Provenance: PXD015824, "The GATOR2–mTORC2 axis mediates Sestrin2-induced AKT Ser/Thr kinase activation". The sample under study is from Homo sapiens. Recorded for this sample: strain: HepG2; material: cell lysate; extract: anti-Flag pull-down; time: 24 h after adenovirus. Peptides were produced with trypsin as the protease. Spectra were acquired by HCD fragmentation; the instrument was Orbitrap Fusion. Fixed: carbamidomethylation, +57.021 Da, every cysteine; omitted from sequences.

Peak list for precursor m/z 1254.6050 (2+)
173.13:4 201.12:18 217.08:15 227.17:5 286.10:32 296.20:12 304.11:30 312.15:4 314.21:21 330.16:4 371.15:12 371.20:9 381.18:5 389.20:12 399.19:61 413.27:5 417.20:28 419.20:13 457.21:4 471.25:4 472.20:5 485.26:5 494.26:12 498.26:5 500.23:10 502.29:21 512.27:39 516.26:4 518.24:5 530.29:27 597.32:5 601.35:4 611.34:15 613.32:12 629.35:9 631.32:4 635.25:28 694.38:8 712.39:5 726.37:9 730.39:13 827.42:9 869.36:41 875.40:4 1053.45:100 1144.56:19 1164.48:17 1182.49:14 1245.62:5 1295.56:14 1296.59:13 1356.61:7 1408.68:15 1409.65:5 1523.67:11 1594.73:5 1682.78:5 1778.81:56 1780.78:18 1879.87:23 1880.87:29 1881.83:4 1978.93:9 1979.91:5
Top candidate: SESLLVTPSADILEPSPHPDMLC 0.99
Modifications: only the fixed ones | Elemental formula: C108H174N26O38S2 | Bond coverage: 13 of 22 | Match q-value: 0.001 | Source protein: Sestrin-2 (SESN2, P58004) | Taxon: Homo sapiens | Precursor neutral mass: 2507.195 Da | Specificity: one end was not made by the enzyme
Annotation: 173.13 = SL-CO internal; 201.12 = SL internal; 217.08 = b2; 227.17 = LL internal; 286.10 = b3-H2O; 296.20 = SLL-H2O internal; 304.11 = b3; 312.15 = ESL-H2O internal; 314.21 = SLL internal; 330.16 = ESL internal; 371.15 = PSAD internal; 389.20 = a4; 399.19 = b4-H2O; 413.27 = SLLV internal; 417.20 = b4; 419.20 = PSPH internal; 457.21 = PDML internal; 471.25 = DILE internal; 502.29 = a5; 512.27 = b5-H2O; 530.29 = b5; 597.32 = PSADIL internal; 601.35 = a6; 611.34 = b6-H2O; 629.35 = b6; 635.25 = y5; 712.39 = b7-H2O; 730.39 = b7; 869.36 = y7; 1053.45 = y9; 1164.48 = y10-H2O; 1182.49 = y10; 1295.56 = y11; 1408.68 = y12; 1594.73 = y14; 1778.81 = y16; 1879.87 = y17; 1880.87 = y17 iso1; 1978.93 = y18